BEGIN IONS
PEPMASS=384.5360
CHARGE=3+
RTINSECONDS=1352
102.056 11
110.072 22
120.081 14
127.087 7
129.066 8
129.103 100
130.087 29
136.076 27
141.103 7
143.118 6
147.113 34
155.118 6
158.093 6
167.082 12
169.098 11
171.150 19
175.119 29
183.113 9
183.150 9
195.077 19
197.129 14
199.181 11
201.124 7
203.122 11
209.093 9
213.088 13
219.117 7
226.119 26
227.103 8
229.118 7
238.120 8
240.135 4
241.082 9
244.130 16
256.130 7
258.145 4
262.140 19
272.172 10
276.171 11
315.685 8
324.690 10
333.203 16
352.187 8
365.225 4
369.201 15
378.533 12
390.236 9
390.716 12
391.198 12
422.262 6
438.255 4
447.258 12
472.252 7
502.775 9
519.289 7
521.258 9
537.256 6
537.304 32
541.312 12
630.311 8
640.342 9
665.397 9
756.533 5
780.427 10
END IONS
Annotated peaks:
ion	m/z
y1 +K	147.11
y2 +D	262.14
y3 +K	390.24
y4 +F	537.30
y5 +K	665.40
y5 2+	333.20
y6 +D	780.43
y6 2+	390.72
y7 2+ +L	447.26
y1-H2O	129.10
y1-NH3	130.09
y2-H2O	244.13
y4-H2O	519.29
y5-NH3 2+	324.69
y7-H2O 2+	438.26
y8-H2O 2+	502.78
b2-H2O	241.08
a1	102.06
parent-H2O 3+	378.53
int. DKF	391.20
imm. F	120.08
Likeliest peptide: EELDKFKDK - confident, 99%
Mods: none | Molecular formula: C51H82N12O18 | Mass error: -0.7 ppm | Bonds covered: 7 of 8 | Source protein: Tight junction-associated protein 1 (TJAP1, Q5JTD0) | Position in protein: 86-94 | Protein's organism: Homo sapiens | Neutral mass: 1150.586 Da

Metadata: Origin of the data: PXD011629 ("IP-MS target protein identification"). The sample: material: SDS-PAGE gel band of immunoprecipitate; treatment: immunoprecipitation with monoclonal antibody; extract: antibody pull-down, in-gel digest. The proteins had been digested by trypsin. MS2 fragmentation method: HCD.